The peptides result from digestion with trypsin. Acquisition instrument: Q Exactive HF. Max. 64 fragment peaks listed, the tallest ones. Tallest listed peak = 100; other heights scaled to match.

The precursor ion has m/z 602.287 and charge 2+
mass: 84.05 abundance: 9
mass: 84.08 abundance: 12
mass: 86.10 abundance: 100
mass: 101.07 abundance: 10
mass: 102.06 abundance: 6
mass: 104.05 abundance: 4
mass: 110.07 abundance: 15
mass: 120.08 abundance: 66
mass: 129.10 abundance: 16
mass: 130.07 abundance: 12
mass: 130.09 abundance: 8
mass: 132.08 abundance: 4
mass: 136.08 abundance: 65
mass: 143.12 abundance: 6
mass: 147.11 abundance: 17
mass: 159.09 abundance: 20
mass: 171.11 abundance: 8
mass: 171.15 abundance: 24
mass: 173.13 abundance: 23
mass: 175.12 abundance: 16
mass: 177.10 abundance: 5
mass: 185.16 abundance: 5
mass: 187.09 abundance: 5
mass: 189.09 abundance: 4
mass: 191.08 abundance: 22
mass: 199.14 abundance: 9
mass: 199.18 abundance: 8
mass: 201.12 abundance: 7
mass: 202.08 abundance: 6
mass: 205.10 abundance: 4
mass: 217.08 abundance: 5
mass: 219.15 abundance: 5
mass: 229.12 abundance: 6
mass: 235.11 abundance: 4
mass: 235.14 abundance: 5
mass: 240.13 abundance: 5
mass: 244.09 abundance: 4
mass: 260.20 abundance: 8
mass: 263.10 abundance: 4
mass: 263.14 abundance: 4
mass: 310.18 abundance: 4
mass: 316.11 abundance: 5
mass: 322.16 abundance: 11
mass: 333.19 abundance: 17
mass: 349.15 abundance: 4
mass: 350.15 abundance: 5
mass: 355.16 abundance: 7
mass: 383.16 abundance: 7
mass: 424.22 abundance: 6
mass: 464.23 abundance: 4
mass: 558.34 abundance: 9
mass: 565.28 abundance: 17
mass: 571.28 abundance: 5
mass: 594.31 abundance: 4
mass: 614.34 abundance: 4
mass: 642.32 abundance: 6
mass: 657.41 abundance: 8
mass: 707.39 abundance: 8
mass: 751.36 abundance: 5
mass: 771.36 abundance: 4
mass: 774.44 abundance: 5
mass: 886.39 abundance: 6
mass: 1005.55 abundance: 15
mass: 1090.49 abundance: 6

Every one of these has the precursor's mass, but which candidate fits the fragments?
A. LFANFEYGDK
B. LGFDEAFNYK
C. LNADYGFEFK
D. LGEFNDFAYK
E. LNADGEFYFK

Option B, LGFDEAFNYK.

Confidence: very high
Peaks accounted for: [(147.11, "y1 +K"), (310.18, "y2 +Y"), (424.22, "y3 +N"), (571.28, "y4 +F"), (642.32, "y5 +A"), (771.36, "y6 +E"), (886.39, "y7 +D"), (1090.49, "y9 +GF"), (171.11, "b2 +LG"), (129.10, "y1-H2O"), (130.09, "y1-NH3"), (143.12, "a2"), (177.10, "internal GF-CO"), (205.10, "internal GF"), (235.11, "internal FD-CO"), (263.10, "internal FD"), (316.11, "internal DEA"), (84.05, "imm. E-H2O"), (84.08, "imm. K-NH3"), (86.10, "imm. L/I"), (102.06, "imm. E"), (120.08, "imm. F"), (136.08, "imm. Y")]